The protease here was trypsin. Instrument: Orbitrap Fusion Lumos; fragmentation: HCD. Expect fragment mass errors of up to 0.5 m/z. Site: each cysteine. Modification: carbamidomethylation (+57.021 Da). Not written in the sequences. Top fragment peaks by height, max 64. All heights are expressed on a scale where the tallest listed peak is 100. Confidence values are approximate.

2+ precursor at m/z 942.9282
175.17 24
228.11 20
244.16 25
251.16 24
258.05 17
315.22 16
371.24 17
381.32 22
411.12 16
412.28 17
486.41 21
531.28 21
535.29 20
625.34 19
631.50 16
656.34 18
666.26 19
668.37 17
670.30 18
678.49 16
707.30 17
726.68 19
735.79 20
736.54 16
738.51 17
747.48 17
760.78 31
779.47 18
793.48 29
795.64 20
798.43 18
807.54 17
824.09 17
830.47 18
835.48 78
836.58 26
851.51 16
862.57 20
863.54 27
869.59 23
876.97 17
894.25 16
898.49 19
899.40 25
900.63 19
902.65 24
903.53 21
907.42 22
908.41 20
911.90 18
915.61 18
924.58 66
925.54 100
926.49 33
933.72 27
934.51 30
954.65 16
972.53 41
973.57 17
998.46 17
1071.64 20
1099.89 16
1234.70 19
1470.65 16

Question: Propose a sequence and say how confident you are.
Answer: FMNEEYVHPIEDYAK
Estimated probability: 0.99

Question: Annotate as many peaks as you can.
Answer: 835.48 = y7, 972.53 = y8, 836.58 = y7 iso1, 251.16 = a2, 869.59 = y14^2, 381.32 = y3, 1071.64 = y9, 625.34 = y5, 1234.70 = y10, 973.57 = y8 iso1, 738.51 = y6

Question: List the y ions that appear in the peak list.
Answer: y3, y5, y6, y7, y8, y9, y10 and y14.

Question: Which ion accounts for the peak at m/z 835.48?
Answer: m/z 835.48 = y7; the last 7 residues (PIEDYAK), charge 1+.

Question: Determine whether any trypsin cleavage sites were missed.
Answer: No.